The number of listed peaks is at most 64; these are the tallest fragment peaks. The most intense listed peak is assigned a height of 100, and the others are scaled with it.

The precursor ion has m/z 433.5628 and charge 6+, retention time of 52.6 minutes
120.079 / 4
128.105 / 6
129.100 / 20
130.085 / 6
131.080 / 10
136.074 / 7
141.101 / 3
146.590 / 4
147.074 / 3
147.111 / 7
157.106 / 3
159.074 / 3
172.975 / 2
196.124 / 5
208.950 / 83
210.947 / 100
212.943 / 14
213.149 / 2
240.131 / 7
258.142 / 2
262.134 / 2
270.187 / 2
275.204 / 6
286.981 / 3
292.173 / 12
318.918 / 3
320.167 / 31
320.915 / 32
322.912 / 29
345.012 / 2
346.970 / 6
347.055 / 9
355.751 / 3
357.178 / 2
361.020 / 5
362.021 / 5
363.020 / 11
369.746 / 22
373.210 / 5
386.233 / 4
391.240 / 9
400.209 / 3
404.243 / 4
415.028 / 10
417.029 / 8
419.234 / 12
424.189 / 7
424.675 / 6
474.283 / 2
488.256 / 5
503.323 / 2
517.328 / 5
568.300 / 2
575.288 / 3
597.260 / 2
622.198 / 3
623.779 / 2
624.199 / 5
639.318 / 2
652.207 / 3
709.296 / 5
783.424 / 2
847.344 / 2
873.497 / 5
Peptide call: RYVSSATEHSAIGNHIDQLIEKK (confidence 0.90)
Elemental formula: C112H182N34O37; Precursor error: -2.8 ppm; Share of listed intensity explained: 24%; Backbone bonds with an ion: 9 of 22; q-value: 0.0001; Stretches of unproven order: R1-Y2, S4-E8, S10-I16, D17-L19
Annotated peaks: 320.17 b2 | 129.10 y1-H2O | 419.23 b3 | 292.17 a2 | 391.24 a3 | 147.11 y1 | 136.07 Y immonium | 275.20 y2 | 130.09 y1-NH3 | 488.26 b4-H2O | 517.33 y4 | 873.50 y7 | 404.24 y3 | 386.23 y3-H2O | 575.29 b16^3+ | 783.42 y14^2+ | 568.30 y15^3+

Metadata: The sample was taken from Arabidopsis thaliana. The protein sample was treated with trypsin for digestion. The fragmentation method was HCD, and the measurements were made on Orbitrap Exploris 480.